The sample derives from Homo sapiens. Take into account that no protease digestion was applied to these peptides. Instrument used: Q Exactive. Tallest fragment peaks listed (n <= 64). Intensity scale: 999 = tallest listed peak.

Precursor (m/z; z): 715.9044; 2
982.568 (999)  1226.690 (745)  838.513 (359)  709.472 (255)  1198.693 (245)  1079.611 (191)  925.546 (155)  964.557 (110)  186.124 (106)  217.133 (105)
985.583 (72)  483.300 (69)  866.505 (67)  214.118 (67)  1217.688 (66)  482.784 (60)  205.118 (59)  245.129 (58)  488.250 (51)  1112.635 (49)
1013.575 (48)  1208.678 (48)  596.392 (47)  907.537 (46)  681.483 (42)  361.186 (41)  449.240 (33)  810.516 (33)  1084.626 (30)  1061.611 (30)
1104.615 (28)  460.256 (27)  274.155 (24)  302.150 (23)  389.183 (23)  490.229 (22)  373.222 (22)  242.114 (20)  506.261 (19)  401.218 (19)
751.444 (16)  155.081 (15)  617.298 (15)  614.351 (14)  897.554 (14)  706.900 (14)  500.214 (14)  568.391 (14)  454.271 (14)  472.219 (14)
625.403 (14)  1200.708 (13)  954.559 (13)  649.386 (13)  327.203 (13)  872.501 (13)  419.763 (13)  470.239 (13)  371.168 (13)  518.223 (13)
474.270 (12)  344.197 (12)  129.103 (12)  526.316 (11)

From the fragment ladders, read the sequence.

From precursor m/z 715.9044 and charge 2+, the neutral mass comes to 1429.794 Da.

y series, read from the C-terminus, starting from water plus a proton (19.018):
y2 205.118: +186.100 = possibly S + V (order not shown)
y4 449.240: +244.122 = possibly F + P, or L/I + M (order not shown)
y5 506.261: +57.021 = G
y ion 1104.615: +598.354 = a gap (residues unknown)
y ion 1217.688: +113.073 = L/I
End of the y ladder to MH+: 213.11 = possibly G + R, or N + V (order not shown)

b series | from N-terminus | start H+ (1.007):
b2 214.118: +213.111 = possibly G + R, or N + V (order not shown)
b3 327.203: +113.085 = L/I
b4 483.300: +156.097 = R
b5 596.392: +113.092 = L/I
b6 709.472: +113.080 = L/I
b7 838.513: +129.041 = E
b8 925.546: +87.033 = S
b9 982.568: +57.022 = G
b10 1079.611: +97.043 = P
b11 1226.690: +147.079 = F
Step from the last b ion to MH+ less water: 186.10 = possibly S + V (order not shown)

So far the sequence reads <213.111>LRLLESGPF<186.100>, with masses in place of the unread parts. Any L could be I.

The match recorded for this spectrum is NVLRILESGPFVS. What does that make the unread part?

- NV: calculated 213.111, observed 213.111
- VS: calculated 186.100, observed 186.100
The peptide's calculated mass is 1429.793 Da.

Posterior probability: 99%
Labelled peaks: 155.08 -> internal GP | 186.12 -> a2+ | 205.12 -> y2+ | 214.12 -> b2+ | 217.13 -> internal PF-CO | 242.11 -> internal SGP | 245.13 -> internal PF | 302.15 -> internal GPF | 327.20 -> b3+ | 344.20 -> internal PFV | 389.18 -> internal SGPF | 401.22 -> internal GPFV | 419.76 -> b7++ | 449.24 -> y4+ | 454.27 -> b8-H2O++ | 482.78 -> b9-H2O++ | 483.30 -> b4+ | 488.25 -> y5-H2O+ | 506.26 -> y5+ | 568.39 -> a5+ | 596.39 -> b5+ | 706.90 -> prec-H2O++ | 709.47 -> b6+ | 810.52 -> a7+ | 838.51 -> b7+ | 897.55 -> a8+ | 907.54 -> b8-H2O+ | 925.55 -> b8+ | 964.56 -> b9-H2O+ | 982.57 -> b9+ | 1061.61 -> b10-H2O+ | 1079.61 -> b10+ | 1104.62 -> y10+ | 1198.69 -> a11+ | 1208.68 -> b11-H2O+ | 1217.69 -> y11+ | 1226.69 -> b11+